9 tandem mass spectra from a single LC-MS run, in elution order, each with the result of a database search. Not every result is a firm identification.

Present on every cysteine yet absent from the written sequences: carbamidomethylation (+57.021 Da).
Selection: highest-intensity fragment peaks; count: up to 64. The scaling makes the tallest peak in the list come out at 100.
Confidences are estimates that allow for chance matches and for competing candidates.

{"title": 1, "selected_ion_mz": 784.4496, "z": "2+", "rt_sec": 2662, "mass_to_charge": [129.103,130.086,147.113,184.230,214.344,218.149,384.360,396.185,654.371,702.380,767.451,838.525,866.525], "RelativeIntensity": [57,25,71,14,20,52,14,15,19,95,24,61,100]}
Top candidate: ARGAAINIVPASTGAAK
Assignment confidence: highly likely, 90%
Precursor mass error: +0.3 ppm; Neutral mass: 1566.885 Da; Order taken from the database: A1-N7, P10-A15
Peak annotations:
mz,ion
129.10,y1-H2O
130.09,y1-NH3
147.11,y1
218.15,y2
654.37,b7
702.38,y8
767.45,b8
838.53,a9
866.53,b9

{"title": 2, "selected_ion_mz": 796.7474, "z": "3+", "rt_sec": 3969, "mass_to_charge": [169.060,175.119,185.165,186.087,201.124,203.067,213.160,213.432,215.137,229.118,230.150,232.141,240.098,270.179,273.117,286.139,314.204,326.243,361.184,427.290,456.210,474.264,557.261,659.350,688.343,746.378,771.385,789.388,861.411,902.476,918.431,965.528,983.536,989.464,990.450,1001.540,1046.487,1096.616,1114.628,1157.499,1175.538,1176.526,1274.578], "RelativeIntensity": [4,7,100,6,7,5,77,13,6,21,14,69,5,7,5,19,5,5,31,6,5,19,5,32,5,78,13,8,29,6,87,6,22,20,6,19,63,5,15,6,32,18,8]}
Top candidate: VIITKDETTIVEGAGDSGQIEGR
Assignment confidence: almost certain, 99%
Precursor mass error: +1.0 ppm; Neutral mass: 2387.220 Da; Order taken from the database: V1-I2, K5-T9, G18-Q19
Peak annotations:
mz,ion
175.12,y1
185.17,a2
186.09,internal-GQ
201.12,internal-VE-CO
203.07,internal-DS
213.16,b2
215.14,internal-IT
229.12,internal-VE
230.15,internal-TK
232.14,y2
273.12,internal-SGQ
286.14,internal-VEG
326.24,b3
361.18,y3
427.29,b4
474.26,y4
659.35,y6
746.38,y7
861.41,y8
918.43,y9
983.54,b9-H2O
989.46,y10
1001.54,b9
1046.49,y11
1096.62,b10-H2O
1114.63,b10
1157.50,y12-H2O
1175.54,y12
1274.58,y13

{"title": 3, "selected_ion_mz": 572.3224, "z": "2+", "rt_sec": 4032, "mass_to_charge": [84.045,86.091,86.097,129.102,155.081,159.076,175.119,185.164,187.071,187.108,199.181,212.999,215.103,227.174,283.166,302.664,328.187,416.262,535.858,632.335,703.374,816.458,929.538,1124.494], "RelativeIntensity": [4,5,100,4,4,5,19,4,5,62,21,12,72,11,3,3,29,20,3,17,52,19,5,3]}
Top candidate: DVLIATDVAAR
Assignment confidence: almost certain, 99%
Precursor mass error: +0.6 ppm; Neutral mass: 1142.630 Da; Order taken from the database: D1-V2, T6-D7, V8-A10
Peak annotations:
mz,ion
86.10,imm L/I
175.12,y1
187.11,a2
199.18,internal-LI-CO
215.10,b2
227.17,internal-LI
328.19,b3
416.26,y4
632.34,y6
703.37,y7
816.46,y8
929.54,y9

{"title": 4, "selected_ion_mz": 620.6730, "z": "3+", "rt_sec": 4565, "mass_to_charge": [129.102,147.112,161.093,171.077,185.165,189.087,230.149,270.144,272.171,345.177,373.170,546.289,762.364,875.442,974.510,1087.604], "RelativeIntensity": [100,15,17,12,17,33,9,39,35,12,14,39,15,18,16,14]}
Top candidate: TSVLGSDILVITDHHPR
Assignment confidence: highly likely, 90%
Precursor mass error: +3.8 ppm; Neutral mass: 1858.997 Da; Order taken from the database: T1-S2, V3-I8, T12-D13, P16-R17
Peak annotations:
mz,ion
161.09,a2
171.08,b2-H2O
189.09,b2
270.14,b3-H2O
272.17,y2
373.17,y6-NH3++
546.29,y4
762.36,y6
875.44,y7
974.51,y8
1087.60,y9

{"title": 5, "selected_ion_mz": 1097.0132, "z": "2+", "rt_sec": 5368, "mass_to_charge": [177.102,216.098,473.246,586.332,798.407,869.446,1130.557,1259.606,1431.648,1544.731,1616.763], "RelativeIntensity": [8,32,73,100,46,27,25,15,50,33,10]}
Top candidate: SAGFNTALGDEGGFAPDLPSNR
Assignment confidence: highly likely, 90%
Precursor mass error: -0.7 ppm; Neutral mass: 2192.012 Da; Order taken from the database: S1-G3, F4-A7, G9-D10, G12-F14, P16-D17, P19-R22
Peak annotations:
mz,ion
216.10,b3
473.25,y4
586.33,y5
798.41,y7
869.45,y8
1130.56,y11
1259.61,y12
1431.65,y14
1544.73,y15

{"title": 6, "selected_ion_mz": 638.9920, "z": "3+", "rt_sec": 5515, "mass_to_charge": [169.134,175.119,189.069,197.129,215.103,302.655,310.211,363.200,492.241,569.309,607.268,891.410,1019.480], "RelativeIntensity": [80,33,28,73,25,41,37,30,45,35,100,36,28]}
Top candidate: MGAPVLLVDGAGNLDESTR
Assignment confidence: highly likely, 90%
Precursor mass error: +1.3 ppm; Neutral mass: 1913.954 Da; Order taken from the database: M1-G2, A3-L6, L7-D9, G10-A11, G12-L14, S17-T18
Peak annotations:
mz,ion
169.13,internal-PV-CO
175.12,y1
189.07,b2
197.13,internal-PV
215.10,internal-VD
310.21,internal-PVL
363.20,y3
492.24,y4
569.31,b6
607.27,y5
891.41,y8
1019.48,y10

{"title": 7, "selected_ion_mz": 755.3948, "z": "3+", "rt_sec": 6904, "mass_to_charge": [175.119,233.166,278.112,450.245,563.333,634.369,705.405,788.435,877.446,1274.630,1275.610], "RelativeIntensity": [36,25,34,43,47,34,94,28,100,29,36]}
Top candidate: YNQLLRIEEDLGDAAIFAGR
Assignment confidence: highly likely, 90%
Precursor mass error: +1.3 ppm; Neutral mass: 2263.163 Da; Order taken from the database: Y1-N2, Q3-R6, I7-D10, G12-D13, F17-G19
Peak annotations:
mz,ion
175.12,y1
278.11,b2
450.25,y4
563.33,y5
634.37,y6
705.41,y7
788.44,b6
877.45,y9
1274.63,b10

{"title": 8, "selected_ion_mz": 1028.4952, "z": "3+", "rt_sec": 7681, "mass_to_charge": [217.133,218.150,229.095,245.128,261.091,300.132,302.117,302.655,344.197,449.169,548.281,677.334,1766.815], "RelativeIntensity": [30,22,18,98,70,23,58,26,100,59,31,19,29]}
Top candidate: TSMELGGNAPFVIFDDADLDKAVEGAMAAK
Assignment confidence: about even, 60%
Neutral mass: 3082.464 Da
Peak annotations:
mz,ion
218.15,y2
300.13,internal-GGNA
302.12,b3-H2O
344.20,internal-PFV
449.17,b4
548.28,y6
677.33,y7
1766.82,y17

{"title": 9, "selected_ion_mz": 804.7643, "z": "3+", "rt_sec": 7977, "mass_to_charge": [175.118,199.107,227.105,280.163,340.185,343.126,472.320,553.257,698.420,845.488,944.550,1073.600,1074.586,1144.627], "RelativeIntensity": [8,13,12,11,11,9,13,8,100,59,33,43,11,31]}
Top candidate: ESGSPLSVGLVGNAAEVFPELLAR
Assignment confidence: highly likely, 90%
Precursor mass error: +0.6 ppm; Neutral mass: 2411.271 Da; Order taken from the database: E1-A14, P19-E20, L21-A23
Peak annotations:
mz,ion
175.12,y1
340.19,internal-PEL
343.13,b4-H2O
472.32,y4
553.26,b6-H2O
698.42,y6
845.49,y7
944.55,y8
1073.60,y9
1144.63,y10

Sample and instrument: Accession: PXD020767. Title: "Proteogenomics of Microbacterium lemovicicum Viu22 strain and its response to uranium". Sample species: Microbacterium sp. LEw-1055. Proteins separated by SDS-PAGE, bands sliced and digested with trypsin; peptides analysed by nanoLC-MS/MS on a Q Exactive HF with a 180-min gradient. Experimental condition: strain: Viu22. The protease used was trypsin. These spectra were measured on Q Exactive HF.